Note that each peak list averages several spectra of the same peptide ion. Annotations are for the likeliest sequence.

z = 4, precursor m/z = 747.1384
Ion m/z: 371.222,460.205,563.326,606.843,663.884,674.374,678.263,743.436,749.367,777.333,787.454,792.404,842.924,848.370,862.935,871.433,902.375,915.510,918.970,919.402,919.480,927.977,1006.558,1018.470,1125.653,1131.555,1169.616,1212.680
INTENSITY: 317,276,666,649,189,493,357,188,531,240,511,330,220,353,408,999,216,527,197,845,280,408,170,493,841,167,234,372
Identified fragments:
678.263,b6
777.333,b7
792.404,y15^2
842.924,y16^2
848.370,b8
871.433,y17^2
902.375,b9-NH3
918.970,y18-H2O^2
919.402,b9
919.480,y18-H2O^2 iso1
927.977,y18^2
1006.558,y9
1018.470,b10
1131.555,b11
1169.616,y10
Matches:
* YADNDVVAAVILGTGTNAAYVEHANVIPK | 90%
Mods: none; Formula: C133H209N35O43; Matched intensity: 48%; Cleavages seen: 11 of 28

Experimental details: Species: Zea mays. Spectra were acquired by CID fragmentation.